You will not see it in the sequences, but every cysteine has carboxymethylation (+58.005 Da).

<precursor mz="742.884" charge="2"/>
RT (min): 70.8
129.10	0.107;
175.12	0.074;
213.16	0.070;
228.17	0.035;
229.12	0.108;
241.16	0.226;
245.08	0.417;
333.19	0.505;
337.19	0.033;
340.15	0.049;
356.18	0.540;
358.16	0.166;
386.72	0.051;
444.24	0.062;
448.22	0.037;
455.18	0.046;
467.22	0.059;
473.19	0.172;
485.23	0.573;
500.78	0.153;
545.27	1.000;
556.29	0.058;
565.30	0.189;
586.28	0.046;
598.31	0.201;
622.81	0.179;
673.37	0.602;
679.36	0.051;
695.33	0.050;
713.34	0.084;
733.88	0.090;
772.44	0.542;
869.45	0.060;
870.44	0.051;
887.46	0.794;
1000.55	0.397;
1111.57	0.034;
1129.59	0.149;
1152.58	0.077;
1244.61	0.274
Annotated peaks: y5+ 545.27 | y8+ 887.46 | y6+ 673.37 | b4+ 485.23 | y7+ 772.44 | b3+ 356.18 | y3+ 333.19 | int DE 245.08 | y9+ 1000.55 | y11+ 1244.61 | b2+ 241.16 | b5+ 598.31 | y10++ 565.30 | y11++ 622.81 | int DELD 473.19 | int IDE 358.16 | y9++ 500.78 | y10+ 1129.59 | int ID 229.12 | precursor-H2O++ 733.88 | b6+ 713.34 | b10+ 1152.58 | y1+ 175.12 | a2+ 213.16 | y8++ 444.24 | y8-H2O+ 869.45 | b4-H2O+ 467.22 | y10-H2O++ 556.29 | y8-NH3+ 870.44 | y12++ 679.36 | y7++ 386.72 | b6-H2O+ 695.33 | int IDE-H2O 340.15 | y4+ 448.22 | int VK 228.17 | y10-H2O+ 1111.57 | y6++ 337.19
Candidate peptides:
#1 (fo)-VIDELDVKPDGTR (0.90)
Modifications: formylation on the N-terminus; Calculated monoisotopic mass: 1483.7518 Da; Bonds covered: 11 of 12; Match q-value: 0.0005; Observed mass: 1483.753 Da

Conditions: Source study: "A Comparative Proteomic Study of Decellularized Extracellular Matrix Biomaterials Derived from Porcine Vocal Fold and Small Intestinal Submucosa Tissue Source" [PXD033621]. The sample originates from Sus scrofa. Digestion: trypsin. These spectra were measured on Orbitrap Fusion.